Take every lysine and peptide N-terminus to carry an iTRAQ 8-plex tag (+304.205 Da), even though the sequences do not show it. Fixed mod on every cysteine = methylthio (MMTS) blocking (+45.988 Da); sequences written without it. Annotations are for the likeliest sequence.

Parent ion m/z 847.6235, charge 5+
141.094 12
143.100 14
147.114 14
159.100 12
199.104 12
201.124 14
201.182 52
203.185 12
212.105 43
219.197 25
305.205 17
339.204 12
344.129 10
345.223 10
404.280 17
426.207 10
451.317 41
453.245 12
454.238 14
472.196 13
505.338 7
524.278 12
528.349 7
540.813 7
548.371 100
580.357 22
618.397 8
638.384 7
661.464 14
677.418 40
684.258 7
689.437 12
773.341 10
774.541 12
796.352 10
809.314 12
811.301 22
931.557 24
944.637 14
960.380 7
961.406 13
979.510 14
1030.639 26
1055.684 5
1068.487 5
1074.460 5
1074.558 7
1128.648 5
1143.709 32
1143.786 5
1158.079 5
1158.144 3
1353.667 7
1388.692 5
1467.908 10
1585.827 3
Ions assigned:
m/z 451.32: y1+
m/z 580.36: y2+
m/z 677.42: y3+
m/z 339.20: y3++
m/z 961.41: b6+
m/z 1158.08: b18++
m/z 426.21: a1+
Hits:
* CSEGSFLLTTFPRPVTVEPMDQLDDEEGLPEK - 60%
Neutral mass: 4233.081 Da

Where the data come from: The sample comes from Homo sapiens. Sample details: strain: Calu-3; material: cells. Proteins were digested with trypsin. Instrument used: TripleTOF 5600.